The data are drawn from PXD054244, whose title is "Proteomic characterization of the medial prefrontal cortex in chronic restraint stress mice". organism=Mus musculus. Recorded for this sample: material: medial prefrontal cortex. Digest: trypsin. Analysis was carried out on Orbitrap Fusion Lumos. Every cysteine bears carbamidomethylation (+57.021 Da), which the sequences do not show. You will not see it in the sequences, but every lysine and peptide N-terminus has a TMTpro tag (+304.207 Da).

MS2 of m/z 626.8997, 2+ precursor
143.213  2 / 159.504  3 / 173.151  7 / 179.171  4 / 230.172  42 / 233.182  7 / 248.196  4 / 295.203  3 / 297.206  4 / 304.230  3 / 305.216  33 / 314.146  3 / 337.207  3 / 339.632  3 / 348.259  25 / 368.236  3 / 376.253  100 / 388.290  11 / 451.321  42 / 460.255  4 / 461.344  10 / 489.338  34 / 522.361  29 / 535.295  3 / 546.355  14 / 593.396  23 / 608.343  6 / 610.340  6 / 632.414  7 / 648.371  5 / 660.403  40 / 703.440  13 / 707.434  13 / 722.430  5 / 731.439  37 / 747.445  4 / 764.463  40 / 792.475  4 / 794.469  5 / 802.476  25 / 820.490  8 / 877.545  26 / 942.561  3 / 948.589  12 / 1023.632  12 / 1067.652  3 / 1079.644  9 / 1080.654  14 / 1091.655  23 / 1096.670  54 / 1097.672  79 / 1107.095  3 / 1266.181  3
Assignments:
376.253,b1
451.321,y1
764.463,y5
660.403,b4
731.439,b5
489.338,b2
305.216,whole tag
522.361,y2
877.545,y6
802.476,b6
348.259,a1
593.396,y3
546.355,b3
707.434,y4
703.440,a5
461.344,a2
314.146,internal GNAA
Putative peptide: AIGNAAK [very high]
Mods: only the fixed ones | Formula: C43[13C]14H99N11[15N]4O15 | Precursor error: +4.2 ppm | Cleavages seen: 6 of 6 | Observed mass: 1251.785 Da | Order taken from the database: none